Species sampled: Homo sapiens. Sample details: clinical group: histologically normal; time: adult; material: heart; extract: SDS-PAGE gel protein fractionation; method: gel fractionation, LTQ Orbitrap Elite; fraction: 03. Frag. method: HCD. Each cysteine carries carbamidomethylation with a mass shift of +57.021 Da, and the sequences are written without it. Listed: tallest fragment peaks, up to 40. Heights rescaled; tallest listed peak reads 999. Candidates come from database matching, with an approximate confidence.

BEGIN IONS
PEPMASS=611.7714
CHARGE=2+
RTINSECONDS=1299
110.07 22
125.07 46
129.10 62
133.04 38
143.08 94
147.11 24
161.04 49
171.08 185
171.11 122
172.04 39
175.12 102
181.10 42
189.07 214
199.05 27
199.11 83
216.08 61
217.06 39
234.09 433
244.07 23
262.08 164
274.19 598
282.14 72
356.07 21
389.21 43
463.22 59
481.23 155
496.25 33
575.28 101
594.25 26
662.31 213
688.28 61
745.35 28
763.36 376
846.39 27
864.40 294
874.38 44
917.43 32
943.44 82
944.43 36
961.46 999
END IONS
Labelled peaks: y_1 +R at 175.12, y_2 +V at 274.19, y_3 +D at 389.21, y_5 +GE at 575.28, y_6 +S at 662.31, y_7 +T at 763.36, y_8 +T at 864.40, y_9 +P at 961.46, y_9(2+) at 481.23, b_2 +CT at 262.08, y_7-H2O at 745.35, y_8-H2O at 846.39, y_9-H2O at 943.44, y_9-NH3 at 944.43, b_2-H2O at 244.07, a_1 at 133.04, a_2 at 234.09, int(TP-CO) at 171.11, int(TP-H2O) at 181.10, int(TP) at 199.11
Proposed peptide: CTPTTSGEDVR
Posterior probability: 0.99
Other candidates: -
Modified residues: only the fixed ones; Elemental formula: C47H79N15O21S; Precursor mass error: -1.1 ppm; Matched intensity: 77%; From protein: Dystrophin (DMD, P11532); Protein positions: 3360-3370; Organism: Homo sapiens; Observed mass: 1221.528 Da; Order taken from the database: C1-T2, G7-E8